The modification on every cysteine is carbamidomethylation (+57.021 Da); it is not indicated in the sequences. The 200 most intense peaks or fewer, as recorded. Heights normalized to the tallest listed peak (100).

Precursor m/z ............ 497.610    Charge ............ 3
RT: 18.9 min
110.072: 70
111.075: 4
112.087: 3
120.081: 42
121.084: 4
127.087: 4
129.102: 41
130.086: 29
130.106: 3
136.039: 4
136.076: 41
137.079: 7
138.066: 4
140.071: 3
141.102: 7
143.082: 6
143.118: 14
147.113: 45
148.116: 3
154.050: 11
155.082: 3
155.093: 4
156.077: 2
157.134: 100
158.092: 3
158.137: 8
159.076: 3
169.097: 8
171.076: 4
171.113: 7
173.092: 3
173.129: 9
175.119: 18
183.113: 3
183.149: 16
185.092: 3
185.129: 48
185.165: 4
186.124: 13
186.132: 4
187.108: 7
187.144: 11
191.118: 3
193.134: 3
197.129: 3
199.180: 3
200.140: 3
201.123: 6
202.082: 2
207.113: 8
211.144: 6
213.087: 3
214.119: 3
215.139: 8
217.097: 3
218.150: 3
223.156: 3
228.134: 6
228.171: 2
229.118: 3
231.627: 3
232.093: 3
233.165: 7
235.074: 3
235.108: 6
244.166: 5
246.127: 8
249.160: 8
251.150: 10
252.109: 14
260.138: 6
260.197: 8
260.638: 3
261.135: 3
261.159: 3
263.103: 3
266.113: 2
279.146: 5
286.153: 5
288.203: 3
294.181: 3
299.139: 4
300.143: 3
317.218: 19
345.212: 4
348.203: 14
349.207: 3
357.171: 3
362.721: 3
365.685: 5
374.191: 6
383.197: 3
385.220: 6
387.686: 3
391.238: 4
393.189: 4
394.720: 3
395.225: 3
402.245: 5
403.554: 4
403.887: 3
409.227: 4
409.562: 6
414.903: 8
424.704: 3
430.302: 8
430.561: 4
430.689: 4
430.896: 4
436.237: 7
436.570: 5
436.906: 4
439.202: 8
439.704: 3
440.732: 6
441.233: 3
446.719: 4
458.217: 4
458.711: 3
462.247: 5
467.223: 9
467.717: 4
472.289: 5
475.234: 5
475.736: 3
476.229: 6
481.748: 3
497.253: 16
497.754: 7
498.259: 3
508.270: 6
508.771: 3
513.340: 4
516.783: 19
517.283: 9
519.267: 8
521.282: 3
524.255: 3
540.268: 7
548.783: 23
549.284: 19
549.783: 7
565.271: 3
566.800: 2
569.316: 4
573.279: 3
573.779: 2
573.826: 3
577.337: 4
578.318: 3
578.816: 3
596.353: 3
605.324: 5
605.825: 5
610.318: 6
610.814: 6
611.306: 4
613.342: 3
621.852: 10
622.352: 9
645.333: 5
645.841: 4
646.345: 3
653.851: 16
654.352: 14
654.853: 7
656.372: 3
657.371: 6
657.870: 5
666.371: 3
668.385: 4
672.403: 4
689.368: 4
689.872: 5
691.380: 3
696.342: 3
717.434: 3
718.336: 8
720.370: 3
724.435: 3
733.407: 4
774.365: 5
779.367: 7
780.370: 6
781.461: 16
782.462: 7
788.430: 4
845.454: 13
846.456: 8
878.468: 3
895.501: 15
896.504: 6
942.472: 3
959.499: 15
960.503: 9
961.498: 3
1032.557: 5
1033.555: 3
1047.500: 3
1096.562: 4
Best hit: LAPLHNGPNM(+15.99)IGIK
Estimated probability: 99%
Mods: oxidation on M10; Calculated mass: 1489.8075 Da; Source protein: Acetate kinase (ackA, L7VPA4); Species: Thermoclostridium stercorarium
Peak annotations: {"157.134": "a2", "110.072": "imm. H", "185.129": "b2", "147.113": "y1", "129.102": "y1-H2O", "130.086": "y1-NH3", "548.783": "y10²⁺", "317.218": "y3", "549.284": "y10²⁺ isotope", "516.783": "y10-CH4SO²⁺", "653.851": "y12²⁺", "781.461": "y8-CH4SO", "959.499": "y9", "895.501": "y9-CH4SO", "654.352": "y12²⁺ isotope", "348.203": "int PLH", "845.454": "y8", "621.852": "y12-CH4SO²⁺", "622.352": "y12-CH4SO²⁺ isotope", "517.283": "y10-CH4SO²⁺ isotope", "960.503": "y9 isotope", "260.197": "y2", "430.302": "y4", "846.456": "y8 isotope", "158.137": "a2 isotope", "519.267": "int PLHNG", "782.462": "y8-CH4SO isotope", "436.237": "y12³⁺", "540.268": "y10-NH3²⁺", "654.853": "y12²⁺ 2nd isotope", "549.783": "y10²⁺ 2nd isotope", "657.371": "y13-CH4SO²⁺", "896.504": "y9-CH4SO isotope", "689.872": "y13²⁺ isotope", "605.825": "y11²⁺ isotope", "605.324": "y11²⁺", "436.570": "y12³⁺ isotope", "1032.557": "y10-CH4SO", "657.870": "y13-CH4SO²⁺ isotope", "462.247": "int PLHN", "645.333": "y12-NH3²⁺", "645.841": "y12-NH3²⁺ isotope", "111.075": "imm. H isotope", "689.368": "y13²⁺", "436.906": "y12³⁺ 2nd isotope", "788.430": "y7", "513.340": "y5-CH4SO", "577.337": "y5", "1096.562": "y10", "186.132": "b2 isotope", "691.380": "y6", "362.721": "y7-CH4SO²⁺", "724.435": "y7-CH4SO", "130.106": "y1-H2O isotope", "349.207": "int PLH isotope", "148.116": "y1 isotope", "942.472": "y9-NH3", "1033.555": "y10-CH4SO isotope", "394.720": "y7²⁺", "403.887": "y11³⁺", "646.345": "y12-NH3²⁺ 2nd isotope", "961.498": "y9 2nd isotope"}

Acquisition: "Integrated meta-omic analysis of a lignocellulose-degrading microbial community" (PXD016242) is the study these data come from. Recorded for this sample: organism: SEM1b microbial consortium (Ruminiclostridium thermocellum, Coprothermobacter proteolyticus, Methanothermobacter thermautotrophicus and others); material: cells from culture; medium: spruce cellulose medium; time: 38 h. Proteolysis was carried out with trypsin. Acquisition details: instrument Q Exactive, fragmentation HCD.